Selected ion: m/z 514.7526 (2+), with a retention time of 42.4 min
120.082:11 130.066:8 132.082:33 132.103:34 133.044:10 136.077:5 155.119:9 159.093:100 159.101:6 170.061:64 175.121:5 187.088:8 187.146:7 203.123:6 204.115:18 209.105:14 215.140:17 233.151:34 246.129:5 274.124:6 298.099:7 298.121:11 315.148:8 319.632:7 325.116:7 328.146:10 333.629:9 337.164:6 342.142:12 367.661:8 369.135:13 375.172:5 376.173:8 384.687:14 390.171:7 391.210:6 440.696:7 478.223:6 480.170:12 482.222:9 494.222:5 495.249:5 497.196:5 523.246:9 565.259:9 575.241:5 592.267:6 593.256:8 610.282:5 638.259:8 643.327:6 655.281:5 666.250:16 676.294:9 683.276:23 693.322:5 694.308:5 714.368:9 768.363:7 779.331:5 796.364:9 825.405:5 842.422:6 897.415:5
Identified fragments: y1 +L 132.103; y2 +T 233.151; y5 +HC[Carbamidomethyl]L 643.327; y6 +A 714.368; y7 +Q 842.422; b2 +WQ 315.148; b4 +AH 523.246; b5 +C[Carbamidomethyl] 683.276; b5^2 342.142; b6 +L 796.364; b7 +T 897.415; y2-H2O 215.140; y7-NH3 825.405; b2-NH3 298.121; b5-NH3 666.250; b5-NH3^2 333.629; b6-NH3 779.331; b6-NH3^2 390.171; b7-NH3^2 440.696; a4 495.249; a5 655.281; a6 768.363; internal-AH 209.105; internal-C[Carbamidomethyl]L-CO 246.129; internal-C[Carbamidomethyl]L 274.124; internal-HC[Carbamidomethyl] 298.099; internal-QAH 337.164; internal-AHC[Carbamidomethyl] 369.135; internal-C[Carbamidomethyl]LT 375.172; internal-AHC[Carbamidomethyl]L 482.222; internal-QAHC[Carbamidomethyl] 497.196; imm C(cam) 133.044; imm W 159.093
Hits:
#1 WQAHC[Carbamidomethyl]LTL (confidence 0.99)
Mods: carbamidomethylation on C5; Chemical formula: C46H69N13O12S; Bonds covered: 7 of 7; Cleavage: one end was not made by the enzyme; Order not fixed by the main ion series: none

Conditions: Proteins were subjected to digestion with trypsin. Spectra were recorded on Orbitrap Exploris 480 using HCD fragmentation.